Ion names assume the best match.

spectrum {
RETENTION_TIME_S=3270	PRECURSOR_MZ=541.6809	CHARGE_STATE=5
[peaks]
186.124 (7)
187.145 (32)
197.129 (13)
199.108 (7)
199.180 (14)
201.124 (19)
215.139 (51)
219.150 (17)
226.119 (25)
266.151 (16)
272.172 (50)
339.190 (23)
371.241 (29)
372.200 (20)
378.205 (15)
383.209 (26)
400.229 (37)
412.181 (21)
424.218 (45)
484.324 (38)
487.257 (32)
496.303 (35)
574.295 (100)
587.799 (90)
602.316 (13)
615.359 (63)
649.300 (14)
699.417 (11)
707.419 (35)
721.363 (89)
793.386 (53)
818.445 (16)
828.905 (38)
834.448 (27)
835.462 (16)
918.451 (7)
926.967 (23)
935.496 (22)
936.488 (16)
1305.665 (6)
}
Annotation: 400.23 -> y3+ +PQR | 487.26 -> y4+ +S | 574.30 -> y5+ +S | 721.36 -> y6+ +F | 834.45 -> y7+ +L | 935.50 -> y8+ +T | 1305.67 -> y12+ | 424.22 -> b7++ | 587.80 -> b10++ +PVM | 793.39 -> b14++ | 828.91 -> b15++ +A | 926.97 -> b17-H2O++ | 187.15 -> internal LT-CO | 197.13 -> internal PV | 215.14 -> internal LT | 226.12 -> internal QP | 412.18 -> internal PQAD
Candidates:
1) RRGPDHQPVMPQADALTLFSSPQR: probable, 90%
Chemical formula: C116H186N38O35S
Precursor error: +0.7 ppm
Backbone bonds with an ion: 11 of 23
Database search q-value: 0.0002
From protein: Zinc finger CCCH-type antiviral protein 1 (Zc3hav1, Q3UPF5)
Residues: 785-808
Precursor neutral mass: 2703.368 Da
Stretches of unproven order: R1-Q7, P8-M10, P11-Q12, A13-D14, P22-R24

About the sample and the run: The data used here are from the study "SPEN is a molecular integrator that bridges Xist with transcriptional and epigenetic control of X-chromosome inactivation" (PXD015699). Sample: Mus musculus. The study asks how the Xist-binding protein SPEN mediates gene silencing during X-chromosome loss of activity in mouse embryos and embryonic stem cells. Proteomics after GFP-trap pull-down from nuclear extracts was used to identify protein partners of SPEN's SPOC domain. Conditions of this sample: material: nuclear extract; extract: GFP-trap immunoprecipitate. The digesting enzyme was trypsin. Note that the data were acquired on Q Exactive HF-X with HCD fragmentation.